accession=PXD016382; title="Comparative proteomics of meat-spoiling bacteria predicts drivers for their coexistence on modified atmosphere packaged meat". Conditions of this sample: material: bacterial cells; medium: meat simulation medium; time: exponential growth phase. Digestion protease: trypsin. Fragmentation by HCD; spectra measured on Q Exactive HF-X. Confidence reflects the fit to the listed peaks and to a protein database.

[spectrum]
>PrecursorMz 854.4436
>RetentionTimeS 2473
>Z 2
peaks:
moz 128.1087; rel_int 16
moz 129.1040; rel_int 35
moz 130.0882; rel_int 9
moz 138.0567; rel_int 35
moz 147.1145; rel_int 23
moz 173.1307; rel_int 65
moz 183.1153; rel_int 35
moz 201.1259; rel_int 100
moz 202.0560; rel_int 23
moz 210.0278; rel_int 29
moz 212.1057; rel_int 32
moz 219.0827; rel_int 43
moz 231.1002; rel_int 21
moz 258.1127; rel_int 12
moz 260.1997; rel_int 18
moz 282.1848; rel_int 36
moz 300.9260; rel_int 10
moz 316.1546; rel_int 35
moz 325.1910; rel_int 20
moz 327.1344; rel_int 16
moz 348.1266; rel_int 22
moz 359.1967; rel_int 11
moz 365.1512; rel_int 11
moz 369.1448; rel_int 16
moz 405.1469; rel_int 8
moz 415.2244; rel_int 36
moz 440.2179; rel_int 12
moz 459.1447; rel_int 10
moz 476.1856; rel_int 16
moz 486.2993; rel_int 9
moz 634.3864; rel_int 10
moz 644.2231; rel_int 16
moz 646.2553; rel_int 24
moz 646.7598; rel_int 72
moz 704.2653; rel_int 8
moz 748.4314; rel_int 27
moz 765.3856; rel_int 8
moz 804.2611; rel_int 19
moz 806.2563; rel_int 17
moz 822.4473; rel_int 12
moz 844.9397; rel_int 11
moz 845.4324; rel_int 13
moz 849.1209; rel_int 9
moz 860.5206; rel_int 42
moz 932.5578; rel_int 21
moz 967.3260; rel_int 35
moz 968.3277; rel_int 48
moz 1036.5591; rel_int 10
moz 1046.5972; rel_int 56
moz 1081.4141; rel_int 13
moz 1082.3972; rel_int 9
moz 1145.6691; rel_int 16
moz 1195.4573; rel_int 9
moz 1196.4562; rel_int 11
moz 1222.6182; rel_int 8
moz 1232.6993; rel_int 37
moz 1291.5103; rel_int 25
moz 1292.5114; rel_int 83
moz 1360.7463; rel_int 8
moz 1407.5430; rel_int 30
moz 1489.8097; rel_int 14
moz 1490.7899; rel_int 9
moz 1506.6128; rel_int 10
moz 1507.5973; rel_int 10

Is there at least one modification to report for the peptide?
Yes, list oxidation on M2.

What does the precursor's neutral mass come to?
1706.873 Da, obtained as 2 × (m/z − 1.00728).

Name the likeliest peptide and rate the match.
1. AM[Oxidation]EQSVNALNSSTVIK, probability 99%

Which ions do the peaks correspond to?
y_1 at 147.1145, y_2 at 260.1997, y_6 at 634.3864, y_7 at 748.4314, y_9 at 932.5578, y_10 at 1046.5972, y_11 at 1145.6691, y_12 at 1232.6993, y_13 at 1360.7463, y_14 at 1489.8097, b_2 at 219.0827, b_3 at 348.1266, b_4 at 476.1856, y_1-H2O at 129.1040, y_1-NH3 at 130.0882, prec-CH4SO++ at 822.4473, prec-H2O++ at 845.4324, internal M[Oxidation]EQ at 405.1469

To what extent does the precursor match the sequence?
Expected m/z 854.4327; deviation +12.7 ppm.

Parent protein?
Ferredoxin--NADP reductase (KII88_02190, A0AB35FYE9, Leuconostoc gelidum), residues 188 to 203 (other genes whose proteins hold it: 2).